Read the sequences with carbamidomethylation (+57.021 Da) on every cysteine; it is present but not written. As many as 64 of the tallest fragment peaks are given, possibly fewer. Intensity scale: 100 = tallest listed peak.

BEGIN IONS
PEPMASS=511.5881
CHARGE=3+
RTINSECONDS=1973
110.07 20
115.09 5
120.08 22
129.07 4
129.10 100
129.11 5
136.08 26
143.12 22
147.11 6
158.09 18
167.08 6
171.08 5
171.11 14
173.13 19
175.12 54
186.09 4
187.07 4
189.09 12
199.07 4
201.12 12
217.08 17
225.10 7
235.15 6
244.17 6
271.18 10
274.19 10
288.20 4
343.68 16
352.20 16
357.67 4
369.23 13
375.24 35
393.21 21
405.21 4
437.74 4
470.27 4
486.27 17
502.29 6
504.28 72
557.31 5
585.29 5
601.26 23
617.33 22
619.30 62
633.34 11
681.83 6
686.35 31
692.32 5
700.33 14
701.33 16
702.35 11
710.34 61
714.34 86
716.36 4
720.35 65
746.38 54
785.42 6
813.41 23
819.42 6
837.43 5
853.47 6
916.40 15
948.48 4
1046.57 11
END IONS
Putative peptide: LGEREEVTDESLR
Chance of being right: 0.99
Next best: none in contention
Modified residues: none
Theoretical neutral mass: 1531.7478 Da
Intensity explained: 59%
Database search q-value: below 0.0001
Source protein: Uncharacterized protein (DPMN_058200, A0A9D4HF87)
Position in protein: 78-90
Protein's organism: Dreissena polymorpha
Neutral mass: 1531.742 Da
Residues whose order the peaks leave open: E3-E5
Marked peaks: b6 (714.34), y4 (504.28), y6 (720.35), y5 (619.30), y12^2 (710.34), y1 (175.12), y3 (375.24), a6 (686.35), b7 (813.41), a2 (143.12), internal VT-CO (173.13), y1-NH3 (158.09), internal TD (217.08), y4-H2O (486.27), y12-H2O^2 (701.33), b2 (171.11), internal TD-CO (189.09), internal VT (201.12), y6-H2O (702.35), y2-NH3 (271.18), a7 (785.42), y7 (819.42), y11^2 (681.83), a5 (557.31), b5 (585.29), R immonium (129.11), b6^2 (357.67), y2 (288.20), internal TD-H2O (199.07), internal GE (187.07)

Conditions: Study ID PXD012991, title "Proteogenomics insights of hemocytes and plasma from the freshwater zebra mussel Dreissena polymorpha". Material from Dreissena polymorpha was analysed. Digestion: trypsin. The data come from Q Exactive.